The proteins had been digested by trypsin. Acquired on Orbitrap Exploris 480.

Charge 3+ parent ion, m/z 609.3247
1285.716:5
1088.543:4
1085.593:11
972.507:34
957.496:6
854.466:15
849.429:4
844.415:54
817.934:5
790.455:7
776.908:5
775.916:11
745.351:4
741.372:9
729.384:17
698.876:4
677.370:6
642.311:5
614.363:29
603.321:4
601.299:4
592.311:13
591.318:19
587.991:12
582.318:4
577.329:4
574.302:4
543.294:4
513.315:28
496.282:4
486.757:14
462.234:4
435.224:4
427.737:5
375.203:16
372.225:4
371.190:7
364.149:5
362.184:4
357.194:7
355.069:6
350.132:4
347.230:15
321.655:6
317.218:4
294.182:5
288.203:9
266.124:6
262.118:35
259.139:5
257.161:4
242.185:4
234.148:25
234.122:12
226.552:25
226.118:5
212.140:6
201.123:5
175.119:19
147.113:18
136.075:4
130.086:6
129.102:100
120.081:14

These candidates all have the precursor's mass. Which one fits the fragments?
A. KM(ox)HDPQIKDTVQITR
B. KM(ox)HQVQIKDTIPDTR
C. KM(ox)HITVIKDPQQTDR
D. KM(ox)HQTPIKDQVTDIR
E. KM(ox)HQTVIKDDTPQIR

E, that is, KM(ox)HQTVIKDDTPQIR. Matched b and y ions stand at 3 for A, 4 for B, 3 for C, 7 for D and 20 for E.

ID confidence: almost certain, 99%
Ions assigned:
175.119,y1
201.123,int. TV
212.140,b2-CH4SO
226.118,int. PQ
242.185,int. IK
257.161,y4++
266.124,int. HQ
288.203,y2
321.655,b5++
362.184,b6-H2O++
371.190,b6++
427.737,b7++
486.757,y8++
496.282,y4-NH3
513.315,y4
543.294,y9++
587.991,parent-CH4SO+++
603.321,parent-H2O+++
614.363,y5
642.311,b5
677.370,b6-CH4SO
698.876,y12-NH3++
729.384,y6
741.372,b6
775.916,y13++
790.455,b7-CH4SO
844.415,y7
849.429,y14++
854.466,b7
972.507,y8
1085.593,y9
1285.716,y11